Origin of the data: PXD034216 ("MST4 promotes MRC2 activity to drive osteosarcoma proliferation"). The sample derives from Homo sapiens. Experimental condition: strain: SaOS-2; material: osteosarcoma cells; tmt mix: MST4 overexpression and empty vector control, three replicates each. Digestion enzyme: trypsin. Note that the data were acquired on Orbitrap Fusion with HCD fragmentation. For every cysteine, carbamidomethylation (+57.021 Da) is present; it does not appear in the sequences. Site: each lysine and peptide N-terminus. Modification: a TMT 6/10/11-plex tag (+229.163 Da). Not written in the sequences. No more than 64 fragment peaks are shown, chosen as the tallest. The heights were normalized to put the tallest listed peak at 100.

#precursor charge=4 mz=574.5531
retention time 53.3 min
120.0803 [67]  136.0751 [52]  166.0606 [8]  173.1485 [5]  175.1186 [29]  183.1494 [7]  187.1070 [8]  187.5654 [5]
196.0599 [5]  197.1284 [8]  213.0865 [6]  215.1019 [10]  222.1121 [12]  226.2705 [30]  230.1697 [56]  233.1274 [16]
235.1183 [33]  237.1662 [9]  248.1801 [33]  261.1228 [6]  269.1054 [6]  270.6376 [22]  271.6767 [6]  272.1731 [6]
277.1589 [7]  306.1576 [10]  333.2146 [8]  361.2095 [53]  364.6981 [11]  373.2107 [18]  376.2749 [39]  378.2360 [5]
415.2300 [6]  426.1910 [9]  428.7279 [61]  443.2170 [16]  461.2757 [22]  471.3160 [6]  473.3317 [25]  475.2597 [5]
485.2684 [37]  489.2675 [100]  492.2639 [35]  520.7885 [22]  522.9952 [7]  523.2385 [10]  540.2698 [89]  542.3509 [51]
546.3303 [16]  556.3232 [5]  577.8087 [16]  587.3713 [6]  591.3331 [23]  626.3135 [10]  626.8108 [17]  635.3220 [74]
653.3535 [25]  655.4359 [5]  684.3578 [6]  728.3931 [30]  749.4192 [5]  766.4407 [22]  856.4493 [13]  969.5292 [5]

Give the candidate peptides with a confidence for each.
FDVHQLANDPYLLPHMR (secure, 99%)

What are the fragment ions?
175.1186 → y1 +R
306.1576 → y2 +M
443.2170 → y3 +H
222.1121 → y3^2
540.2698 → y4 +P
270.6376 → y4^2
653.3535 → y5 +L
766.4407 → y6 +L
492.2639 → b2 +FD
591.3331 → b3 +V
728.3931 → b4 +H
364.6981 → b4^2
856.4493 → b5 +Q
428.7279 → b5^2
969.5292 → b6 +L
485.2684 → b6^2
520.7885 → b7^2 +A
577.8087 → b8^2 +N
635.3220 → b9^2 +D
426.1910 → y3-17
523.2385 → y4-17
626.3135 → b9-18^2
626.8108 → b9-17^2
187.1070 → int(DV-28)
213.0865 → int(DP)
215.1019 → int(DV)
233.1274 → int(PY-28)
235.1183 → int(PH)
261.1228 → int(PY)
269.1054 → int(HM)
120.0803 → imm F
136.0751 → imm Y
230.1697 → tag ion

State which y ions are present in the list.
y1, y2, y3, y4, y5 and y6.

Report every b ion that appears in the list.
b2, b3, b4, b5, b6, b7, b8 and b9.

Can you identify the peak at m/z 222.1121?
m/z 222.1121 is identified as y3^2, representing the last 3 residues (HMR), charge 2+.